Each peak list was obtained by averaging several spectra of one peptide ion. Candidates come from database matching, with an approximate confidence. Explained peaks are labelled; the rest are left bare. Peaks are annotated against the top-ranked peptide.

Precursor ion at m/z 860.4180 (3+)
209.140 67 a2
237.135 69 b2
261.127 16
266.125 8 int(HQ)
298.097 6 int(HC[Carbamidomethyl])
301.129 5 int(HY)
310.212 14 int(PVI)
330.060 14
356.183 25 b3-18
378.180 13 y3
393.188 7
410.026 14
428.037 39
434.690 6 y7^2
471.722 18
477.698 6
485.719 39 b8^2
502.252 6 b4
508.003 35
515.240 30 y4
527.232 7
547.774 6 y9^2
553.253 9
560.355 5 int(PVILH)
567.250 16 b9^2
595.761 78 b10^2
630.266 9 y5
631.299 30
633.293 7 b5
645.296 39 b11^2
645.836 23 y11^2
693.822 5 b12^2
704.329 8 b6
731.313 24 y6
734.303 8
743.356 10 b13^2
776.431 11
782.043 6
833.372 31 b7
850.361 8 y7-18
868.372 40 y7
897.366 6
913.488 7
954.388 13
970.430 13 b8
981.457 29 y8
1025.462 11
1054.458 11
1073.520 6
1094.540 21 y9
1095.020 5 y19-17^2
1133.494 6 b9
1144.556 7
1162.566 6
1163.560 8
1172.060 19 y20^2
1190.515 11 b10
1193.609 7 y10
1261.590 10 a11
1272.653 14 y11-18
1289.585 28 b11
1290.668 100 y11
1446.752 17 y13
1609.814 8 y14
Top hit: HVHQMAEHYGVPVILHTDHC[Carbamidomethyl]AK (99%)
Mods: carbamidomethylation on C20
Elemental formula: C113H171N35O31S2
Cleavages seen: 17 of 21
Organism: Escherichia coli

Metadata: The sample analysed here came from Escherichia coli. Ions fragmented via HCD.